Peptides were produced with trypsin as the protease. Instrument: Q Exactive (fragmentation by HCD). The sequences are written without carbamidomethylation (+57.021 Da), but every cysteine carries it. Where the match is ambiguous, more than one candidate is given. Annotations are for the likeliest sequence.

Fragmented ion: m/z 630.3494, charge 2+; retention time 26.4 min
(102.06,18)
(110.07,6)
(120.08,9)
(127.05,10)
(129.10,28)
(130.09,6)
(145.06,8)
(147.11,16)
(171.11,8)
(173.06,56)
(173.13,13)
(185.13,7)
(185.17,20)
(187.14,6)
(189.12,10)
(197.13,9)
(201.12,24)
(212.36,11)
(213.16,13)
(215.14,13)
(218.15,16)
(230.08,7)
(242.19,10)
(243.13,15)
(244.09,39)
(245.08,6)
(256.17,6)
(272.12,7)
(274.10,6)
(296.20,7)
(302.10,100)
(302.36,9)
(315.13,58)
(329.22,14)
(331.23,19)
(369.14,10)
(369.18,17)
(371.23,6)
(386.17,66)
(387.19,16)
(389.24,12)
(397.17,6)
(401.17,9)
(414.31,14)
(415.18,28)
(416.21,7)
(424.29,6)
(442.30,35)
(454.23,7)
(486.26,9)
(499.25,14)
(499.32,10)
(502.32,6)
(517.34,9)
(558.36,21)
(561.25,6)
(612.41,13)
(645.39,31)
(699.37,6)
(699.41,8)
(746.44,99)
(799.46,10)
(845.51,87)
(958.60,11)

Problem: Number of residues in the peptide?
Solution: 13 residues.

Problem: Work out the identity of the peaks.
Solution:
102.06,E immonium
129.10,y1-H2O
130.09,y1-NH3
145.06,a2
147.11,y1
171.11,int GI
173.06,b2
185.13,int LA
185.17,int IV-CO
201.12,y2-NH3
213.16,int IV
215.14,int EI-CO
218.15,y2
243.13,int EI
245.08,int DE
274.10,a3
302.10,b3
331.23,y3
387.19,a4
397.17,b4-H2O
415.18,b4
558.36,y6
645.39,y7
746.44,y8
845.51,y9
958.60,y10

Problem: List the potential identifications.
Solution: GDEIVTSGGILAK (prob. 99%)

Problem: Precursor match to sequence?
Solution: By calculation the m/z is 630.3457, which means an error of +5.8 ppm.

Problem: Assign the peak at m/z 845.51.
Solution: Peak at m/z 845.51, assigned y9: the last 9 residues (VTSGGILAK), charge 1+.